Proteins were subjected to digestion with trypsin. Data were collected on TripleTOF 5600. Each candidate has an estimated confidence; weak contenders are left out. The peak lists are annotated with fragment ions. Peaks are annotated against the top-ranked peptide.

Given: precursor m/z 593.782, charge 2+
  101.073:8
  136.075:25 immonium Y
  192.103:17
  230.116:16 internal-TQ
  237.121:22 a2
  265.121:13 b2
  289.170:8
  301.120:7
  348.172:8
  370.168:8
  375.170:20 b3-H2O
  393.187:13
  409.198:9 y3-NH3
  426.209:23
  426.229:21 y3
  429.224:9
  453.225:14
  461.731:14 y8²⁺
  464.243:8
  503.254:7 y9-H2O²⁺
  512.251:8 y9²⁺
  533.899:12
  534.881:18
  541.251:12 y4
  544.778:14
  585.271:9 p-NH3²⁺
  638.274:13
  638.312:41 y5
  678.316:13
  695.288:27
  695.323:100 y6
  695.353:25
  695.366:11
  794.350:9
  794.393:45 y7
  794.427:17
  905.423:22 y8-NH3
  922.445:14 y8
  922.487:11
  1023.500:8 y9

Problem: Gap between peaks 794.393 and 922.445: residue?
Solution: Measured gap 128.052 versus residue mass 128.059: a match to glutamine (Q).

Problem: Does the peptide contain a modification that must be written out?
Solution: No, none.

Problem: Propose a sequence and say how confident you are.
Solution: YTQVGPDHNR - 0.99

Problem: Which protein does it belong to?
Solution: ATP-dependent RNA helicase A (DHX9, Q08211), residues 200 to 209.

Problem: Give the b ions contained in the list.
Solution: b2.

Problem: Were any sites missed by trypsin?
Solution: None.